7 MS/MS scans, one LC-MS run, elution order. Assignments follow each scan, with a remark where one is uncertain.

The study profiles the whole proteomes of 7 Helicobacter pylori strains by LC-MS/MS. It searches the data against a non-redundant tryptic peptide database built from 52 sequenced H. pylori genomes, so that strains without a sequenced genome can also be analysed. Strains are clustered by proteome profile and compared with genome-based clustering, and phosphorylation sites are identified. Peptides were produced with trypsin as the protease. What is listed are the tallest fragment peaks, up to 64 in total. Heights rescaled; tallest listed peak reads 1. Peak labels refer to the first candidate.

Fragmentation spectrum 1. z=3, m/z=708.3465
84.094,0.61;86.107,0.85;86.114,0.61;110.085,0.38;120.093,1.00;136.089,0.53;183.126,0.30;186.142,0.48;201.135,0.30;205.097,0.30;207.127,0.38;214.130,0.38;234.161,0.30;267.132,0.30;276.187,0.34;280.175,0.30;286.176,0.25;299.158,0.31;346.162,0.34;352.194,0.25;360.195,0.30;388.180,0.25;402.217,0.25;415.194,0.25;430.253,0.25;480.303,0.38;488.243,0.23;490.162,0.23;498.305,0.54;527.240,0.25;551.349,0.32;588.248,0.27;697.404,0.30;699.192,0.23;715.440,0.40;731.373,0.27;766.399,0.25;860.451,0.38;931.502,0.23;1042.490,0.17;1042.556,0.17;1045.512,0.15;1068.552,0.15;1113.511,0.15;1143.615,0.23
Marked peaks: -
Best candidate: no confident match

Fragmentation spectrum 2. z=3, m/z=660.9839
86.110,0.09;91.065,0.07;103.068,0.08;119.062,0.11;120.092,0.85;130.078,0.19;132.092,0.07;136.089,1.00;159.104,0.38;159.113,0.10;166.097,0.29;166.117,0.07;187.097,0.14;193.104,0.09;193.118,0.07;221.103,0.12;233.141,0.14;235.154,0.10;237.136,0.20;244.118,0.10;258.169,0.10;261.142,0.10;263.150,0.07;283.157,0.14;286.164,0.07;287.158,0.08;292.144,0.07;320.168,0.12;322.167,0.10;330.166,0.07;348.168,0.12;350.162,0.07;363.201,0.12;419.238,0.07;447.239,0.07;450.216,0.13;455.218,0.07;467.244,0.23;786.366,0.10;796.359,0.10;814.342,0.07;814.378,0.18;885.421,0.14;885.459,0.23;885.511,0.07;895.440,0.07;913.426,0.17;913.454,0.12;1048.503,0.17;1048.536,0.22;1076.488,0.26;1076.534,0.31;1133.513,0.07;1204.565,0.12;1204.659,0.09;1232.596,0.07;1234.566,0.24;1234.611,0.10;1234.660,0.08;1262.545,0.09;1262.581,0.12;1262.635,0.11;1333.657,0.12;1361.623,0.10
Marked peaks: -
Best candidate: no confident match

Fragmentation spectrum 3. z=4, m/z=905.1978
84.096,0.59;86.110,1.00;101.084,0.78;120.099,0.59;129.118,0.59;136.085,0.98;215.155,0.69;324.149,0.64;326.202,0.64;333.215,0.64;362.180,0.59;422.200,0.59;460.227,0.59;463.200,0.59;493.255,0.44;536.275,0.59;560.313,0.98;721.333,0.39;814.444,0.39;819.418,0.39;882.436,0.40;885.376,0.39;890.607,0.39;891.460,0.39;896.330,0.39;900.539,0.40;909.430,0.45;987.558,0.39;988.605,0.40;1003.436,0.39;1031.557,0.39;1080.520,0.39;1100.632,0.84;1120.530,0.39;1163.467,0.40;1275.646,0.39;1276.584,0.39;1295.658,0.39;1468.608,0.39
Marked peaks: -
Best candidate: unidentified

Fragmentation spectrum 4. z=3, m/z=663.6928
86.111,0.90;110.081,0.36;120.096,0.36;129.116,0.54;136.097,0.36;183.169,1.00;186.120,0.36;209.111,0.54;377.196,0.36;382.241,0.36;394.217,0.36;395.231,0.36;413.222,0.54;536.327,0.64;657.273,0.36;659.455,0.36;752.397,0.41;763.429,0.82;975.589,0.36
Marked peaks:
ion	m/z
y6	763.429
y4	536.327
y3-18^2	186.120
b6	657.273
y8	975.589
Best candidate: EPVSEDFLPLVVQFLEK
Match probability: 0.85
Alternatives: anything else, 0.15
Precursor error: +3.0 ppm
Bond coverage: 4 of 16
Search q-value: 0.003
From protein: Polyribonucleotide nucleotidyltransferase (pnp, O25812)
Residues: 46-62
Organism: Helicobacter pylori

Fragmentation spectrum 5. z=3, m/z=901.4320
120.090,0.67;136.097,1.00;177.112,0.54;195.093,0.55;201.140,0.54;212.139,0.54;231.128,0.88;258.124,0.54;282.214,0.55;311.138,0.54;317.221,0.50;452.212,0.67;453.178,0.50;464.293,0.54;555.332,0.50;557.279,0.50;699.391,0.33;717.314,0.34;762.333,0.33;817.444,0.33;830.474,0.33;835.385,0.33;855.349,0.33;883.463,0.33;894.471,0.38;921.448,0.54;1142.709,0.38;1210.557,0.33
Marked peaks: -
Best candidate: unassigned

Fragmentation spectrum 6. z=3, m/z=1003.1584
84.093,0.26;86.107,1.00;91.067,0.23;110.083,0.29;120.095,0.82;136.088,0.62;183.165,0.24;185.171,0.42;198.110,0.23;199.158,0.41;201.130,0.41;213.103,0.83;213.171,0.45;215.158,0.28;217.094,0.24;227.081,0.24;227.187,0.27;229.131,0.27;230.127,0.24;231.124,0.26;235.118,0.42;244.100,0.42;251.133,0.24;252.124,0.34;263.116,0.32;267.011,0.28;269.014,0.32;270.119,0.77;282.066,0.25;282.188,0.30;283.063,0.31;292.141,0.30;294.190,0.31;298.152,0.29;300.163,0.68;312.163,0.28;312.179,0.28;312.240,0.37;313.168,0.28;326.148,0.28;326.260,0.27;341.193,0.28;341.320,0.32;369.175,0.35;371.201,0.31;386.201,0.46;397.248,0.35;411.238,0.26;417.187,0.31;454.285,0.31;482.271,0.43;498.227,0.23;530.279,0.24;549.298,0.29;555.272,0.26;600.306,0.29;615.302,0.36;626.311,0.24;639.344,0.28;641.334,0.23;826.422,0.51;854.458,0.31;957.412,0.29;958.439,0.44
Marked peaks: -
Best candidate: not identified

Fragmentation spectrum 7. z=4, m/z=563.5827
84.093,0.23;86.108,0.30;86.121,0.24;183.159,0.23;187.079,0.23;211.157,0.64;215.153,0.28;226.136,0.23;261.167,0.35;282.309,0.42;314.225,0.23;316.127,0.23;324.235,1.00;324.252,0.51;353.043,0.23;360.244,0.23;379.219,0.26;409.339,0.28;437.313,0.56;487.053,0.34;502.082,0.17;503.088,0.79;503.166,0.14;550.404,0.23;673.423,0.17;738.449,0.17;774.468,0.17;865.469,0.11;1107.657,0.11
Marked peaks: -
Best candidate: no reliable match